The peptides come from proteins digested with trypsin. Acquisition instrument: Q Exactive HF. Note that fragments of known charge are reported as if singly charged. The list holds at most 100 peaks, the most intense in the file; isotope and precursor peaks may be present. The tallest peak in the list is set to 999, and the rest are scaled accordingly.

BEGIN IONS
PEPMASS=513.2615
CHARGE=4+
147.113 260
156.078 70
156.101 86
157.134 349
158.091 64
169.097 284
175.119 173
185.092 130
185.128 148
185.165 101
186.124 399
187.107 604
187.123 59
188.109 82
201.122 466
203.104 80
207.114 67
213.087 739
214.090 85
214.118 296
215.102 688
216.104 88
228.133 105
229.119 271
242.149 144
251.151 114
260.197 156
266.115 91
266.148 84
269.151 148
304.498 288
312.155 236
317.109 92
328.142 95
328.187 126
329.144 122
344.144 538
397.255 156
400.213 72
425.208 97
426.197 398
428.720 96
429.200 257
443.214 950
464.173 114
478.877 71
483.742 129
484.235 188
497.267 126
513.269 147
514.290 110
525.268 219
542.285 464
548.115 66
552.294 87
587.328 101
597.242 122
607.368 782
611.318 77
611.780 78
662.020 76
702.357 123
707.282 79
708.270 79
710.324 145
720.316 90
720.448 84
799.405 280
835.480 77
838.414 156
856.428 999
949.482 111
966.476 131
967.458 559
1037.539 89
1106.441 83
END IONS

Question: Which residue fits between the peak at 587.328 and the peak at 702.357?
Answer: The separation is 115.029, consistent with aspartate (D) at residue mass 115.027.

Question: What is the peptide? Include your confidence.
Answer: VDIDVPDVNVQGPDW(+3.99)HLK
ID confidence: 90%

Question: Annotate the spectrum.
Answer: 147.113: y1, 260.197: y2, 397.255: y3, 587.328: y4, 702.357: y5, 799.405: y6, 400.213: y6^2, 856.428: y7, 428.720: y7^2, 215.102: b2, 328.187: b3, 443.214: b4, 542.285: b5, 838.414: y7-H2O, 966.476: y8-H2O, 483.742: y8-H2O^2, 484.235: y8-NH3^2, 425.208: b4-H2O, 187.107: a2, 514.290: a5, 185.092: PD-CO internal, 186.124: VN-CO internal, 201.122: DI-CO internal, 213.087: PD internal, 214.118: VN internal, 228.133: VQ internal, 229.119: DI internal, 251.151: HL internal, 312.155: DVP internal, 328.142: W(+3.99)H internal, 329.144: DVN internal, 344.144: DID internal, 426.197: PDVN internal, 525.268: PDVNV internal, 188.109: a2 isotope, 214.090: PD internal isotope, 216.104: b2 isotope

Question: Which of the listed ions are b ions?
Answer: b2, b3, b4 and b5.

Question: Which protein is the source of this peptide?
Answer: Neuroblast differentiation-associated protein AHNAK (AHNAK, Q09666), residues 2876 to 2893.

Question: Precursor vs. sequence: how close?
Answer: theoretical_mz=513.2615; error=+0.1 ppm.

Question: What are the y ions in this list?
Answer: y1, y2, y3, y4, y5, y6 and y7.